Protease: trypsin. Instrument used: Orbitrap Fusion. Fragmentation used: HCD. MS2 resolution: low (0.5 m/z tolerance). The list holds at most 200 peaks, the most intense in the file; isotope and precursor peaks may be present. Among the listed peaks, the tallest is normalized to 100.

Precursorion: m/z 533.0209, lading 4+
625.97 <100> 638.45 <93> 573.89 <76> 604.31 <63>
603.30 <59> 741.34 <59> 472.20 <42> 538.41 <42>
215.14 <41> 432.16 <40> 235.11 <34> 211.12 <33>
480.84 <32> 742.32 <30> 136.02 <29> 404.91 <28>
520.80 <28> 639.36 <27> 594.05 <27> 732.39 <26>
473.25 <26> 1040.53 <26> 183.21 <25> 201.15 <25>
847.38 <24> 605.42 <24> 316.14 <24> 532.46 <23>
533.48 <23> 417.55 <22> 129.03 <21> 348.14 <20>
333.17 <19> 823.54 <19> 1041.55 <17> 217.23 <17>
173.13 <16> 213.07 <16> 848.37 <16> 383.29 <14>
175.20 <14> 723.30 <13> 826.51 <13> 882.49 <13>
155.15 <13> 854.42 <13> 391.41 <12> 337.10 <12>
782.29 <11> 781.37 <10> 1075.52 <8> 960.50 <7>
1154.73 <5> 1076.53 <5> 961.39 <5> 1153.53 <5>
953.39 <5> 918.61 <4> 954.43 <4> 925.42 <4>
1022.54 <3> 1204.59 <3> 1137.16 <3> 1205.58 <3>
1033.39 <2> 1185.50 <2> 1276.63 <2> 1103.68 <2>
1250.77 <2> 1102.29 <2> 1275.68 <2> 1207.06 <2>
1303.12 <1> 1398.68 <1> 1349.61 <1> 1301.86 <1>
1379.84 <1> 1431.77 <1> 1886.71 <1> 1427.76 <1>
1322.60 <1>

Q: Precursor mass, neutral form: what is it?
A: The expression (m/z − 1.00728) × 4 evaluates to 2128.054 Da.

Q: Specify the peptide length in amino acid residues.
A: Residue count: 20.

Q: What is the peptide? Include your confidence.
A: ARPFPDGLAEDIDKGDVSAR [very strong]

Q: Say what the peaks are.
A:
* 175.20 = y1
* 333.17 = y3
* 432.16 = y4
* 604.31 = y6
* 732.39 = y7
* 847.38 = y8
* 960.50 = y9
* 480.84 = y9^2
* 1075.52 = y10
* 538.41 = y10^2
* 1204.59 = y11
* 1275.68 = y12
* 638.45 = y12^2
* 781.37 = y15^2
* 472.20 = b4
* 741.34 = b7
* 854.42 = b8
* 925.42 = b9
* 316.14 = y3-17
* 211.12 = b2-17
* 826.51 = a8
* 723.30 = y14^2 or b7-18
* 605.42 = y6 M+1
* 742.32 = b7 M+1
* 848.37 = y8 M+1
* 961.39 = y9 M+1
* 1076.53 = y10 M+1
* 1205.58 = y11 M+1

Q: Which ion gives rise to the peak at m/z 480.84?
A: m/z 480.84 is due to y9^2, that is, the last 9 residues (IDKGDVSAR), charge 2+.